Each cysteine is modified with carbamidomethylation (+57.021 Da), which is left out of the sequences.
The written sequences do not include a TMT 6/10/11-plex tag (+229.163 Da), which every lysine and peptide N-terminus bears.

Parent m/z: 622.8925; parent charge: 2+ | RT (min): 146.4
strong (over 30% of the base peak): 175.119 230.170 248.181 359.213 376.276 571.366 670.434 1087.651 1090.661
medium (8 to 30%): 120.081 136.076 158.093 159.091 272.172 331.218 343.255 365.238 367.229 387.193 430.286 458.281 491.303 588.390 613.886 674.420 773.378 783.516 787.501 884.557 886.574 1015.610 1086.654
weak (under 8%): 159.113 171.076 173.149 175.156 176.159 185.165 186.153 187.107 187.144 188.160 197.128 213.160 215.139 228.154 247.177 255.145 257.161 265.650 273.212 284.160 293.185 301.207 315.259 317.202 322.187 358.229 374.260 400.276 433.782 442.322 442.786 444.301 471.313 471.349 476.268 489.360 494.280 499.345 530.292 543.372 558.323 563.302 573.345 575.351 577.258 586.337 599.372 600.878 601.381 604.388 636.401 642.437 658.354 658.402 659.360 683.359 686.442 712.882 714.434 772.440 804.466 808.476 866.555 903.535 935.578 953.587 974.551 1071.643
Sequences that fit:
1. EVLVLTSVR	0.99
Formula: C53[13C]4H102N13[15N]O16
From protein: Phosducin-like protein (PDCL, Q13371)
Taxon: Homo sapiens
Observed mass: 1243.770 Da
Order taken from the database: T6-V8
Peak assignments:
y1-17: 158.093
y1: 175.119
whole tag: 230.170
y2-17: 257.161
a1: 331.218
b1: 359.213
a2: 430.286
b2: 458.281
a3: 543.372
y5-17: 558.323
b3: 571.366
y5: 575.351
precursor-18^2+: 613.886
a4: 642.437
b4: 670.434
y6: 674.420
b5: 783.516
y7: 787.501
b6-18: 866.555
y8: 886.574
b7-18: 953.587

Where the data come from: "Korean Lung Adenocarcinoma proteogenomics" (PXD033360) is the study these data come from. Species of origin: Homo sapiens. Experimental condition: material: lung tissue; clinical group: never-smoker lung adenocarcinoma without EGFR or ALK alteration; extract: tryptic peptides, high-pH reversed-phase fraction, global proteome; fraction: 7. Peptides were produced with trypsin as the protease. The instrument was Q Exactive, and the fragmentation method was HCD.